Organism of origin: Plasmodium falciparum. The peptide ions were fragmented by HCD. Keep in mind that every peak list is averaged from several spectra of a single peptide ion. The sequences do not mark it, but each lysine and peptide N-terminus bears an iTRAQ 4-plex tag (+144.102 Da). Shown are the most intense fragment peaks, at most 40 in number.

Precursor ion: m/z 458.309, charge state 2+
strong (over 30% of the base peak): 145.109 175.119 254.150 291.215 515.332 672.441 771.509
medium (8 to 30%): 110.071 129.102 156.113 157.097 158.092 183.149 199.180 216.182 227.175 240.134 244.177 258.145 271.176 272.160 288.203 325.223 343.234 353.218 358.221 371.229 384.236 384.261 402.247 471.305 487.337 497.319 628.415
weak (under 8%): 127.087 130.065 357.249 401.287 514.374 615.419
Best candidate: VGTIILR (prob. 99%)
Formula: C39[13C]3H78N11[15N]O10 | Monoisotopic mass: 914.6035 Da | Matched intensity: 66% | Cleavages seen: 6 of 6 | Order not fixed by the main ion series: none
Marked peaks:
| m/z | ion |
|---|---|
| 145.109 | intact tag |
| 158.092 | y1-NH3 |
| 175.119 | y1 |
| 199.180 | internal II-CO |
| 216.182 | a1 |
| 227.175 | internal II |
| 244.177 | b1 |
| 254.150 | internal GTI-H2O |
| 271.176 | y2-NH3 |
| 272.160 | internal GTI |
| 288.203 | y2 |
| 384.236 | b3-H2O |
| 384.261 | y3-NH3 |
| 401.287 | y3 |
| 402.247 | b3 |
| 487.337 | a4 |
| 497.319 | b4-H2O |
| 514.374 | y4 |
| 515.332 | b4 |
| 615.419 | y5 |
| 628.415 | b5 |
| 672.441 | y6 |